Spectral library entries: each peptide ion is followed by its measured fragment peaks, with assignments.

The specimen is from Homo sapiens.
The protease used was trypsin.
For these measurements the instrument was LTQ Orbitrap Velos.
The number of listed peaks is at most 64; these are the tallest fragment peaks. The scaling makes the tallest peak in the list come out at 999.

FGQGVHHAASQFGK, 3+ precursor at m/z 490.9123
103.055	79	?
110.072	392	Imm-H
120.081	999	Imm-F
129.066	13	?
129.102	125	y_1-H2O
130.086	59	y_1-NH3
132.081	17	?
138.066	12	?
141.102	11	?
147.113	69	y_1
167.093	20	?
169.060	16	?
169.097	15	?
177.102	49	a_2
186.087	38	internal-GQ
186.123	32	y_2-H2O
195.088	32	?
204.134	95	y_2
205.097	30	b_2
209.103	32	internal-HA
212.102	34	?
216.098	15	internal-SQ
222.123	14	?
243.108	27	internal-GQG
247.131	11	internal-HH-CO
258.099	17	?
264.181	13	?
275.125	33	internal-HH
276.146	18	?
290.160	15	?
294.154	15	internal-GVH
294.183	22	?
308.172	42	?
328.152	12	?
351.202	75	y_3
359.171	18	?
377.186	14	?
394.695	13	?
403.218	11	?
405.186	16	?
423.212	27	y_8^2+
431.717	11	?
434.214	11	?
451.240	11	?
462.229	12	y_4-NH3
479.240	13	?
488.245	13	?
495.232	13	?
505.277	80	?
514.252	12	?
529.251	17	?
566.292	25	y_5
576.314	15	?
588.297	12	?
613.283	14	?
614.297	14	?
616.296	15	?
637.330	28	y_6
642.310	15	?
662.328	18	y_13^2+
673.365	53	?
687.335	18	?
708.367	51	y_7
845.421	37	y_8
Estimated probability: 0.99

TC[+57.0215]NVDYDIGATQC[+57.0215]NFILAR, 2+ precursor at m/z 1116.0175
175.119	573	y_1
186.123	72	internal-NV-CO
198.088	64	?
201.122	84	?
214.119	82	internal-NV
262.085	784	b_2
269.123	93	?
275.080	164	internal-C[+57.0215]N
359.242	111	y_3
374.150	93	internal-C[+57.0215]NV
376.129	177	b_3
463.220	94	?
475.195	92	b_4
628.339	425	?
893.473	112	y_7
988.467	109	?
1021.523	136	y_8
1122.565	320	y_9
1193.622	141	y_10
1250.640	999	y_11
1277.611	160	?
1363.715	614	y_12
1390.688	306	?
1391.709	154	?
1478.731	269	y_13
1479.733	283	y_13 isotope
1642.805	142	?
1756.822	263	y_15
Estimated probability: 0.99